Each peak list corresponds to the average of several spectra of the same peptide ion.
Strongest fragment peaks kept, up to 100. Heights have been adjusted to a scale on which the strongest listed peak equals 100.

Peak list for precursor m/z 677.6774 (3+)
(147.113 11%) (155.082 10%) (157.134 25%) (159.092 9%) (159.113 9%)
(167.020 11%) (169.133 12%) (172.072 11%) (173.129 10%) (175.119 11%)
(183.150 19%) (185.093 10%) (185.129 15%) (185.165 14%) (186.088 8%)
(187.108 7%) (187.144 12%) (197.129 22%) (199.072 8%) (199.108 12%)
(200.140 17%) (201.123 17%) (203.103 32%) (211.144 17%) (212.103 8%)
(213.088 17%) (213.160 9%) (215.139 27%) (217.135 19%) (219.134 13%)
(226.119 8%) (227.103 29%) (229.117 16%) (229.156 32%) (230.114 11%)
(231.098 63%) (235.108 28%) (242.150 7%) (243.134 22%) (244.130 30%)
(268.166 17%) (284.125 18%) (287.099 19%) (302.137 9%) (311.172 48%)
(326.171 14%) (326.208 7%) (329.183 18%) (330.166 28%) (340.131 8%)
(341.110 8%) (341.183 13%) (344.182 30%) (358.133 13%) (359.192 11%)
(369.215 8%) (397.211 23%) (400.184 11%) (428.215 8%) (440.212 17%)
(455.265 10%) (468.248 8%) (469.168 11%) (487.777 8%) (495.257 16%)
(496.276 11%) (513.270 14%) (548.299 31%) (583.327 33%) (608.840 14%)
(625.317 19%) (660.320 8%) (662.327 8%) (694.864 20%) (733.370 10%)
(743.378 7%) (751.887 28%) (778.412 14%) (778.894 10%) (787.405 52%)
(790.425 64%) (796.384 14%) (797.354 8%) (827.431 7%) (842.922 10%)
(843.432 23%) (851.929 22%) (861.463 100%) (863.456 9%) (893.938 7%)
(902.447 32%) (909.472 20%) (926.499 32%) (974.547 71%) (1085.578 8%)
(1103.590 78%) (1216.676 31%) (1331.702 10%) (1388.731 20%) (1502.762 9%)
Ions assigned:
861.46 y7
1103.59 y9
974.55 y8
790.43 y6
231.10 internal TE
787.41 y14²⁺
311.17 b3-H2O
203.10 internal TE-CO
902.45 y16²⁺
1216.68 y10
548.30 y4
344.18 internal LTE
751.89 y13²⁺
330.17 y5-H2O²⁺
215.14 internal LT
157.13 internal LA-CO
851.93 y15²⁺
197.13 internal LT-H2O
243.13 internal IE
1388.73 y12
694.86 y12²⁺
287.10 internal NGD
329.18 b3
284.13 internal TEA-H2O
213.09 internal TE-H2O
200.14 a2
440.21 b4-H2O
201.12 internal DI-CO
229.12 internal DI
185.13 internal LA
608.84 y10²⁺
326.17 internal LTE-H2O
358.13 internal ANGD
187.14 internal LT-CO
172.07 internal NG
147.11 y1
400.18 internal NGDI
842.92 y15-H2O²⁺
1331.70 y11
778.89 y14-NH3²⁺
1502.76 y13
302.14 internal TEA
428.22 internal AIEN
186.09 internal AN
487.78 y8²⁺
660.32 y5-NH3
1085.58 y9-H2O
893.94 y16-NH3²⁺
743.38 y13-NH3²⁺
Sequence: (carb)-ALTEANGDIELAIENMRK 0.99
Chemical formula: C84H143N25O31S
Theoretical neutral mass: 2030.0103 Da
Intensity explained: 62%
Cleavages seen: 13 of 17
Source protein: Elongation factor Ts (tsf, P0A6P1)
Residues: 26-43
Species: Escherichia coli

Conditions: Sample source (organism): Escherichia coli. Fragmentation technique: HCD.